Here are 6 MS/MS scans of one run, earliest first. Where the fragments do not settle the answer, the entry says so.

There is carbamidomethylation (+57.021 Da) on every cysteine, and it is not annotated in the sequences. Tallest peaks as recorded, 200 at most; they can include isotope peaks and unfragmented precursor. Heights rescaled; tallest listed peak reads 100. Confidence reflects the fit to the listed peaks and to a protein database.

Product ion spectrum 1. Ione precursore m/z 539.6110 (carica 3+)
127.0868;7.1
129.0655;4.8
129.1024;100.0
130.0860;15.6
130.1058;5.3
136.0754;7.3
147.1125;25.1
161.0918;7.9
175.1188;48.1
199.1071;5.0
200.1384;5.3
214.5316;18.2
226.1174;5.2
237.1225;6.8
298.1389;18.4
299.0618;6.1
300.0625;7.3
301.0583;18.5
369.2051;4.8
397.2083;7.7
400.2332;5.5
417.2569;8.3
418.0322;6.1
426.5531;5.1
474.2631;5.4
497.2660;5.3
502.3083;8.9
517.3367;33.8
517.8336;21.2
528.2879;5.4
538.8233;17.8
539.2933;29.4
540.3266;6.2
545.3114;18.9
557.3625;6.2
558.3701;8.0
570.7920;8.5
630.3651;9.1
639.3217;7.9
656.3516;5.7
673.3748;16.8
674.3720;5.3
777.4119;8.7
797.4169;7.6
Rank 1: KAPEAVSNM[Oxidation]GAQAK[Carbamyl]R 90%
Organism: Dreissena polymorpha | Precursor neutral mass: 1615.811 Da | Order taken from the database: K1-A2, P3-A5, V6-N8, G10-A11, A13-K14
What each peak is:
y1	175.1188
b2	200.1384
int. APE	298.1389
int. PEAV	397.2083
y3-NH3	400.2332
y3	417.2569
b5	497.2660
y4-NH3	528.2879
y4	545.3114
y6-NH3	656.3516
y6	673.3748
y6 isotope	674.3720
b8	797.4169

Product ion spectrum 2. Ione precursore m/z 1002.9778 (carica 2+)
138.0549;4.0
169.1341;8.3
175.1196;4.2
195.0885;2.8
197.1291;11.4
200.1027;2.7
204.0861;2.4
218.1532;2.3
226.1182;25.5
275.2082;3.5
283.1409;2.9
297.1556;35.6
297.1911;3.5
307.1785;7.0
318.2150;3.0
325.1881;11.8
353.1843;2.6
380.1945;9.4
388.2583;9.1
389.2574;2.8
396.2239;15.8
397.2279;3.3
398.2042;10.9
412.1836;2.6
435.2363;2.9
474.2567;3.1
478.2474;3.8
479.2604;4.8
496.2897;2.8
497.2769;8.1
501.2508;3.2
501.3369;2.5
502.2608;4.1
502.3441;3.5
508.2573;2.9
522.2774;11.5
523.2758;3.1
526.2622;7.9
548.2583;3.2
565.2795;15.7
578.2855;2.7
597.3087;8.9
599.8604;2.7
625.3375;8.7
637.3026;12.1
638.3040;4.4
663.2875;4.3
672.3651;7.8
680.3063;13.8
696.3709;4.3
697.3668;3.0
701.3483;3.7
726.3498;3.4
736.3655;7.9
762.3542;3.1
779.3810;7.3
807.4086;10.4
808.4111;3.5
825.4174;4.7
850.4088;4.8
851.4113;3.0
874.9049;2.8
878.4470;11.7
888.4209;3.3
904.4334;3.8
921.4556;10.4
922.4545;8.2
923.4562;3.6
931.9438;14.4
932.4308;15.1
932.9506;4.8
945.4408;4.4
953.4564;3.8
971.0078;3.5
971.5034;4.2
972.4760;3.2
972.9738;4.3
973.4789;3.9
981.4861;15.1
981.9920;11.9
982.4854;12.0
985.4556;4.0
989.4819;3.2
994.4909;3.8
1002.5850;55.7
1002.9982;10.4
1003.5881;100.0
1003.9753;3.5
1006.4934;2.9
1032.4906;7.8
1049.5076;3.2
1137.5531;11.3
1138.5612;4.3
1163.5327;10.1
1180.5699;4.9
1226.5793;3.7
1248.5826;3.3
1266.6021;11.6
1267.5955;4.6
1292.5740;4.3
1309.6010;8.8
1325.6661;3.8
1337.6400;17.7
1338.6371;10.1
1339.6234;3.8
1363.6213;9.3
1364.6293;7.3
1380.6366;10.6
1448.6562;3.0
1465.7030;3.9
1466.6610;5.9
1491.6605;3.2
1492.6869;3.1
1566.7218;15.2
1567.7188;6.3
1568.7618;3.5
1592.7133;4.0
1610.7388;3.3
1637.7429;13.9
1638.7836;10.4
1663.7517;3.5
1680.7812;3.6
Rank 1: VPQATQAEMQAAVDSCK[Carbamyl]K 90%
Organism: Dreissena polymorpha | Precursor neutral mass: 2003.941 Da | Order taken from the database: K17-K18
What each peak is:
a2	169.1341
b2	197.1291
int. PQA	297.1556
a3	297.1911
b3-H2O	307.1785
y2	318.2150
b3	325.1881
b4	396.2239
b4 isotope	397.2279
int. PQAT	398.2042
y3	478.2474
b5-H2O	479.2604
b5	497.2769
int. PQATQ	526.2622
y4-NH3	548.2583
y4	565.2795
b6	625.3375
y5-NH3	663.2875
y5	680.3063
b7	696.3709
y6-NH3	762.3542
y6	779.3810
b8-H2O	807.4086
b8-H2O isotope	808.4111
b8	825.4174
y7	850.4088
y7 isotope	851.4113
y8-NH3	904.4334
y8	921.4556
y8 isotope	922.4545
y8 2nd isotope	923.4562
y17++	953.4564
y9-NH3	1032.4906
y9	1049.5076
b11-H2O	1137.5531
b11-H2O isotope	1138.5612
y10-NH3	1163.5327
y10	1180.5699
b12	1226.5793
y11-NH3	1292.5740
y11	1309.6010
b13	1325.6661
y12-NH3	1363.6213
y12-NH3 isotope	1364.6293
y12	1380.6366
y13-NH3	1491.6605
y14-NH3	1592.7133
y15-NH3	1663.7517
y15	1680.7812

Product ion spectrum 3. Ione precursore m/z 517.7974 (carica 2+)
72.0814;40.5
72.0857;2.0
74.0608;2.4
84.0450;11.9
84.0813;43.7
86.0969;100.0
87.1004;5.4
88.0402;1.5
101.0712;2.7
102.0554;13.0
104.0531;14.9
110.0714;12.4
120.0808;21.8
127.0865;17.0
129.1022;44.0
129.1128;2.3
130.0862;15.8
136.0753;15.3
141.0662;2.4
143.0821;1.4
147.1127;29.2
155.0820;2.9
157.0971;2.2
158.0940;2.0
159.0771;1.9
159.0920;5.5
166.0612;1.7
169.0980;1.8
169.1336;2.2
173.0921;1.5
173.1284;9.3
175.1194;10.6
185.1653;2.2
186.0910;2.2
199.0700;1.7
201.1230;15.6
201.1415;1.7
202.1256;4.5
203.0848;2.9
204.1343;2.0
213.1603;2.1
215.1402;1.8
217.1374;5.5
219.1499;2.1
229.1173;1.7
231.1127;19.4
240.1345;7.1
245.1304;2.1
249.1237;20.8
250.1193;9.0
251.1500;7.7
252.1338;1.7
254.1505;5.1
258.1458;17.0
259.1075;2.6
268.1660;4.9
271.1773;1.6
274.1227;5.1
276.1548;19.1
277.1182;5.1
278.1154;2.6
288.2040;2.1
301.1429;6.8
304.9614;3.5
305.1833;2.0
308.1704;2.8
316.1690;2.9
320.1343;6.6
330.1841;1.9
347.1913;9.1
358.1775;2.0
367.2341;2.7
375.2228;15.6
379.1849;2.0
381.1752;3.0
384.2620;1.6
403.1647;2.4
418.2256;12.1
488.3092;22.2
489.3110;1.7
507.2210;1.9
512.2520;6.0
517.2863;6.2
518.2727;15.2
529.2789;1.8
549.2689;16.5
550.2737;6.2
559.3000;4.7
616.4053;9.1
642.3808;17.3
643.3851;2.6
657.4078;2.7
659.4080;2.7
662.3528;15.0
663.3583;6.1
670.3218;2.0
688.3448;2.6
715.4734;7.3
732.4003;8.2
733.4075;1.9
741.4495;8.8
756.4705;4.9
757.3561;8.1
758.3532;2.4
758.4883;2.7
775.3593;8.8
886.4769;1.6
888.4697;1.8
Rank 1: EFVK[Carbamyl]LVEK 90%
Organism: Dreissena polymorpha | Precursor neutral mass: 1033.580 Da | Order taken from the database: E1-F2
What each peak is:
immonium V	72.0814
immonium E-H2O	84.0450
immonium K-NH3	84.0813
immonium L/I	86.0969
immonium L/I isotope	87.1004
a1	102.0554
immonium F	120.0808
y1-H2O	129.1022
y1-NH3	130.0862
y1	147.1127
int. LV-CO	185.1653
int. VE-CO	201.1230
int. VE-CO isotope	202.1256
int. LV	213.1603
int. VE	229.1173
a2	249.1237
y2-H2O	258.1458
b2-H2O	259.1075
int. VK[Carbamyl]	271.1773
y2	276.1548
b2	277.1182
b3-H2O	358.1775
y3	375.2228
int. VK[Carbamyl]L	384.2620
y4	488.3092
y4 isotope	489.3110
b4-H2O	529.2789
y5-NH3	642.3808
y5-NH3 isotope	643.3851
y5	659.4080
y6-NH3	741.4495

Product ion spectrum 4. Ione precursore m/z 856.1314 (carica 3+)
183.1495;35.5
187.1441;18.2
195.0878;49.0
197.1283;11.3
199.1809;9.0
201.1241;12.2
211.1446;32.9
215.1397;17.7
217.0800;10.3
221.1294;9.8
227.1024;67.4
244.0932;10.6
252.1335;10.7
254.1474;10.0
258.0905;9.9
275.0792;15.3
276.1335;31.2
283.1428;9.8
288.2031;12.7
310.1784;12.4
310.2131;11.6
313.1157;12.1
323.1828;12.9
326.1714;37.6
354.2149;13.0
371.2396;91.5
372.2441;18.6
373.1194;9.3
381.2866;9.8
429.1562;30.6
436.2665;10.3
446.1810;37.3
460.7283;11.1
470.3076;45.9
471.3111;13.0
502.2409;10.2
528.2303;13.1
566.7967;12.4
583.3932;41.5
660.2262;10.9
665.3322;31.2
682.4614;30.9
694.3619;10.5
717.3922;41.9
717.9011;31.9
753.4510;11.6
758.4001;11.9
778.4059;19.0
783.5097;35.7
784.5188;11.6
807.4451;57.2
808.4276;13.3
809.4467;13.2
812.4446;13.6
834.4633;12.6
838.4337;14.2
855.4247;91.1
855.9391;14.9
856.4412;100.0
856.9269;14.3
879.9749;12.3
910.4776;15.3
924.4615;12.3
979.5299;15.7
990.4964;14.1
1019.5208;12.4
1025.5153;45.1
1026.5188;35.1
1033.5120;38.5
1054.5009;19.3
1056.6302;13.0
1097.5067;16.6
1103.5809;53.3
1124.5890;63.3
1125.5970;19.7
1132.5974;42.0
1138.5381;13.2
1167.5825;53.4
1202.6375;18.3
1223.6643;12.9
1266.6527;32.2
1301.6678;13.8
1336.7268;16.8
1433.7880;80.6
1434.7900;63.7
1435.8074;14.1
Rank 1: GHKIEEIPEVPLVVTDKIEEYK picked at isotope +1 99%
Organism: Dreissena polymorpha | Precursor neutral mass: 2565.372 Da (M+1 peak) | Order taken from the database: G1-H2, P8-E9, K17-E20, Y21-K22
What each peak is:
b2	195.0878
y2	310.1784
int. VPL	310.2131
b3	323.1828
int. PEV	326.1714
b4	436.2665
b10++	566.7967
b6	694.3619
y12++	717.3922
b7	807.4451
y6	809.4467
b15-H2O++	812.4446
y15++	879.9749
y7	924.4615
y8	1025.5153
y8 isotope	1026.5188
b9	1033.5120
y9	1124.5890
y9 isotope	1125.5970
b10	1132.5974
y10	1223.6643
y11	1336.7268
y12	1433.7880
y12 isotope	1434.7900

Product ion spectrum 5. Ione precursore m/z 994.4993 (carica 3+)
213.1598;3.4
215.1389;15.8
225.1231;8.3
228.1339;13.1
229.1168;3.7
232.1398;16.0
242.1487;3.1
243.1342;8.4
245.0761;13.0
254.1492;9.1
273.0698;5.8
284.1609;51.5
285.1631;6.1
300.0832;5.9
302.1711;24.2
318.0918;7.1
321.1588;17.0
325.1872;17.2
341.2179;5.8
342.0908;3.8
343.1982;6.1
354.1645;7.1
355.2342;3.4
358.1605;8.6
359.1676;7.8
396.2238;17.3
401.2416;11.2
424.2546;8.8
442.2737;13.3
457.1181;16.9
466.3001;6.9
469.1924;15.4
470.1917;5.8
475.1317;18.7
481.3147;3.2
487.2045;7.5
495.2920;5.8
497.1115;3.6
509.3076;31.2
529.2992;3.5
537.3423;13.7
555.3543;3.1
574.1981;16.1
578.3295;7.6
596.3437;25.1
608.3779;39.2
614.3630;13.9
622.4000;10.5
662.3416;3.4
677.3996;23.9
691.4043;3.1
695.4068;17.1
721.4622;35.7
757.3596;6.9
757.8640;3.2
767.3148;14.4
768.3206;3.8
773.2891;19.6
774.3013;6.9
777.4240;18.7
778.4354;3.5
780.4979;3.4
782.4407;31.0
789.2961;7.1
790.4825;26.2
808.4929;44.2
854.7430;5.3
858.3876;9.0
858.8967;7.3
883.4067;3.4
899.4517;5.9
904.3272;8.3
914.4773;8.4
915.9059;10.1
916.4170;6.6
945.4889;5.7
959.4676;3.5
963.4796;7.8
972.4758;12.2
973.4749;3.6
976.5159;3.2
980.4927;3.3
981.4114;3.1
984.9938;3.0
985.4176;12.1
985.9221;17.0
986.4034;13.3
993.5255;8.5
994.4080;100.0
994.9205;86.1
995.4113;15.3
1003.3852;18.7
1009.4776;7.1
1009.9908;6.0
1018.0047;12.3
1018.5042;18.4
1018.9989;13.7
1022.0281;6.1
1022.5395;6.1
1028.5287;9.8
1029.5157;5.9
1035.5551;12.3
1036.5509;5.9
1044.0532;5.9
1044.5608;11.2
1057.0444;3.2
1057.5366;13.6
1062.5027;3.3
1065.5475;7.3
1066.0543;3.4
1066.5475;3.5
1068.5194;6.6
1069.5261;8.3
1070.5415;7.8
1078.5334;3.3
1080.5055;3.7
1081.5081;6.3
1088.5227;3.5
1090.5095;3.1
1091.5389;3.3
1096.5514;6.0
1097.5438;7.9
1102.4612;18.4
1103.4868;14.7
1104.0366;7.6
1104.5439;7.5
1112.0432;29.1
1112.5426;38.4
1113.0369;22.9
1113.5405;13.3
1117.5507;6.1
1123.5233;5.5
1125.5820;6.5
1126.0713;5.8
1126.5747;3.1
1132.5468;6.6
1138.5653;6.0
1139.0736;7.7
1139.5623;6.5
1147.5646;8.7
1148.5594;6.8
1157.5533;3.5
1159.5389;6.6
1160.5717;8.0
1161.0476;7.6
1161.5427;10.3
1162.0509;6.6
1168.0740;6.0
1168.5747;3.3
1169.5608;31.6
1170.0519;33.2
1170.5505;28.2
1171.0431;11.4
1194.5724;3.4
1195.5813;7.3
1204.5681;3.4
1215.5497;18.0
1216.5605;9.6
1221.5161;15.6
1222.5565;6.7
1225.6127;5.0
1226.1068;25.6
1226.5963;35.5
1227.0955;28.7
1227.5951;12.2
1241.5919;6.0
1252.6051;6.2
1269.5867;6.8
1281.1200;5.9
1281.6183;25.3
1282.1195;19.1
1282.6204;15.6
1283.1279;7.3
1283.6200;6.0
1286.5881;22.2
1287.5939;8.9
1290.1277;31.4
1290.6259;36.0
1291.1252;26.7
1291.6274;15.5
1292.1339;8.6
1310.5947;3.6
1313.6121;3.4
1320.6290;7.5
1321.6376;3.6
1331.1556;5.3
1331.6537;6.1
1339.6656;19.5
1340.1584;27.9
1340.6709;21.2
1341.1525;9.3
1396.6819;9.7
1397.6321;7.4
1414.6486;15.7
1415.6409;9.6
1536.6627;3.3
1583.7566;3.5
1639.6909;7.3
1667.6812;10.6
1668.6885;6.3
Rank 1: STIVQIDSTPFRQWYENHYATPLGR picked at isotope +2 99%
Precursor neutral mass: 2980.476 Da (M+2 peak) | Order taken from the database: S1-I3, P10-W14, A20-T21, P22-L23, G24-R25
What each peak is:
y2	232.1398
b3-H2O	284.1609
b3-H2O isotope	285.1631
b3	302.1711
int. IVQ	341.2179
b4	401.2416
y4	442.2737
b5	529.2992
y6-H2O	596.3437
y6	614.3630
y7	777.4240
y8	914.4773
b9	945.4889
y16-NH3++	1009.4776
y16++	1018.0047
y16++ isotope	1018.5042
y16++ 2nd isotope	1018.9989
y9	1028.5287
y17++	1068.5194
y18++	1112.0432
y18++ isotope	1112.5426
y18++ 2nd isotope	1113.0369
y18++ 3rd isotope	1113.5405
y10	1157.5533
y19-H2O++	1160.5717
y19-NH3++	1161.0476
y19-NH3++ isotope	1161.5427
y19-NH3++ 2nd isotope	1162.0509
y19++	1169.5608
y20++	1226.1068
b21++	1269.5867
y21-H2O++	1281.1200
y21-NH3++	1281.6183
y21-NH3++ isotope	1282.1195
y21-NH3++ 2nd isotope	1282.6204
y21-NH3++ 3rd isotope	1283.1279
y21++	1290.1277
y21++ isotope	1290.6259
y21++ 2nd isotope	1291.1252
y21++ 3rd isotope	1291.6274
y11	1320.6290
y11 isotope	1321.6376
y22-NH3++	1331.1556
y22-NH3++ isotope	1331.6537
y22++	1339.6656
y22++ isotope	1340.1584
y22++ 2nd isotope	1340.6709

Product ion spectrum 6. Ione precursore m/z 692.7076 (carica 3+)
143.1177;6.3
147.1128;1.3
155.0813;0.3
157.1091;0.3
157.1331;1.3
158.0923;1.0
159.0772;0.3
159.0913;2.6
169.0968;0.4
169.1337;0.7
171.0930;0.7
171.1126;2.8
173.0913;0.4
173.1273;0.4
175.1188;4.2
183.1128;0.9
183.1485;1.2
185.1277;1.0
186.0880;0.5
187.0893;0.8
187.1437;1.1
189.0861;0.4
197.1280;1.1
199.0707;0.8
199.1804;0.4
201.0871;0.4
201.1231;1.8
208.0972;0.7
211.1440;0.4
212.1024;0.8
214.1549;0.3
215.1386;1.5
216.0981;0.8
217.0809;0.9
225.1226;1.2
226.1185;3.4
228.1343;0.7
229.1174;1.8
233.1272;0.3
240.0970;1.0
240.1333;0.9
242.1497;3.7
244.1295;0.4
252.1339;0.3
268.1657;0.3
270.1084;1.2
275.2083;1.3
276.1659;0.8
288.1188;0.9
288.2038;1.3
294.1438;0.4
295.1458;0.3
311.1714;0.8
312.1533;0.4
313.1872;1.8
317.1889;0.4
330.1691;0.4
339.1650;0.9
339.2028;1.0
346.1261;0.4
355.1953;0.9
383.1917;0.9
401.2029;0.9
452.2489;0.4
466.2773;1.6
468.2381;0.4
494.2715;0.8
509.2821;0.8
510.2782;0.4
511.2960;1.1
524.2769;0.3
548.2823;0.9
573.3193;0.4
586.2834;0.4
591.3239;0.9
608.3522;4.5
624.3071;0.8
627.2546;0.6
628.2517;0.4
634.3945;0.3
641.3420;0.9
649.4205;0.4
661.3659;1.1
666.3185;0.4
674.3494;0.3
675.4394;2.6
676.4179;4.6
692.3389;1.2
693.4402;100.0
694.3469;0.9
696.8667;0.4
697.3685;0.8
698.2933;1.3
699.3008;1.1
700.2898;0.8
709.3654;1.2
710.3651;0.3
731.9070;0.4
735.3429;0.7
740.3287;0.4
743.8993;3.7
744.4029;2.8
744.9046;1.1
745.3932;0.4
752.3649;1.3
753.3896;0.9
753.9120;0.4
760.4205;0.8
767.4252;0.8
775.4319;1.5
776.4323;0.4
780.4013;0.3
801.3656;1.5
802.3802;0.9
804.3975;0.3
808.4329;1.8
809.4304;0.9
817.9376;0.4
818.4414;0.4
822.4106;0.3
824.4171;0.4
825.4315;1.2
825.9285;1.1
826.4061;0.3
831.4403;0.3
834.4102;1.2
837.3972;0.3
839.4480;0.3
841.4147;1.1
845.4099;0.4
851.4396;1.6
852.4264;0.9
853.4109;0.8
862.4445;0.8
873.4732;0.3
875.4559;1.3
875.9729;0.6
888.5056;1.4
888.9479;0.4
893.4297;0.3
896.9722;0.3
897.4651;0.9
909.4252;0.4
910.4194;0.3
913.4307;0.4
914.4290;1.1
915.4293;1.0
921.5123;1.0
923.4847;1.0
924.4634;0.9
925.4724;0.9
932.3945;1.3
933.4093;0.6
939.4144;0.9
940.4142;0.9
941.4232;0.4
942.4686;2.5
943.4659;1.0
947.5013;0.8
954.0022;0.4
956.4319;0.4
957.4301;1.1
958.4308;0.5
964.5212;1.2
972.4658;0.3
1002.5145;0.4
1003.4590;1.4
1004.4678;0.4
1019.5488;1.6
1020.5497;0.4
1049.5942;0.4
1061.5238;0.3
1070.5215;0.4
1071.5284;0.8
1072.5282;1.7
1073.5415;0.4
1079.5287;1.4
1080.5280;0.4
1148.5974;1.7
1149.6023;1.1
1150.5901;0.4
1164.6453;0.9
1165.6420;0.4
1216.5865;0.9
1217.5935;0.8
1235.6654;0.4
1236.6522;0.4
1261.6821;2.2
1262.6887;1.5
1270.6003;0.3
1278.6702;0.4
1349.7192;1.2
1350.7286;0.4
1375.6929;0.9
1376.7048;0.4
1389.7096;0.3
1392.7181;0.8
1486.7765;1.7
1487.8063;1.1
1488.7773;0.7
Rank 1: none found
Precursor neutral mass: 2075.101 Da

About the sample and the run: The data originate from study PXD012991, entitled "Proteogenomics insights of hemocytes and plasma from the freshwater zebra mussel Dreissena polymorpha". The sample derives from Dreissena polymorpha. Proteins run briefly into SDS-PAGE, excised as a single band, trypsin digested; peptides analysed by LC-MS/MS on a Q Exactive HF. enzyme=trypsin.